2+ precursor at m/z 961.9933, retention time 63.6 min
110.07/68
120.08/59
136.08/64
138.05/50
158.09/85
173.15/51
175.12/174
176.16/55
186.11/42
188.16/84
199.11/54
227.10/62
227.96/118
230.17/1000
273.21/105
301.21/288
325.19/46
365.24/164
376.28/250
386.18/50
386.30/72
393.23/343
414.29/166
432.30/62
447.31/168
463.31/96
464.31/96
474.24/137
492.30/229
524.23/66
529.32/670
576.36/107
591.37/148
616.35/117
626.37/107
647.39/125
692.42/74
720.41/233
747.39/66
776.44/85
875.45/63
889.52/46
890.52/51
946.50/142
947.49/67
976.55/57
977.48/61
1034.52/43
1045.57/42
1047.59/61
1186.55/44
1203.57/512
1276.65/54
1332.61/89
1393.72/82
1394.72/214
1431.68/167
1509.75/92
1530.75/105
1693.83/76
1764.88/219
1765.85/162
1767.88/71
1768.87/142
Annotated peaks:
immonium F 120.08
immonium Y 136.08
y1-17 158.09
y1 175.12
whole tag 230.17
a1 365.24
y4-17 386.18
b1 393.23
a2 464.31
y5 474.24
b2 492.30
b3 591.37
a4 692.42
b4 720.41
b6 946.50
y9 977.48
b7 1045.57
y11-17 1186.55
y11 1203.57
y12 1332.61
y13 1431.68
y14 1530.75
Top hit: (+229.16)-YVVEPEVQFEANGGR 99%
Modified residues: a TMT 6/10/11-plex tag on the N-terminus | Matched intensity: 46% | Backbone bonds with an ion: 8 of 14 | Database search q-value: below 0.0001 | From protein: UDP-glucose:glycoprotein glucosyltransferase (Uggt, Q09332) | Location: 1019-1033 | Organism: Drosophila melanogaster | Neutral mass: 1921.972 Da | Residues whose order the peaks leave open: P5-E6, Q8-E10, A11-G14

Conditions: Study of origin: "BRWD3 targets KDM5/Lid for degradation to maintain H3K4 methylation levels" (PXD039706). Species: Drosophila melanogaster. The sample: material: embryos; time: 18-24 h after egg laying; extract: anti-HA immunoprecipitation; mixed conditions: BRWD3-HA IP and Oregon-R control IP, 3 replicates each. Protease for the digest: trypsin. Setup: Orbitrap Fusion, HCD.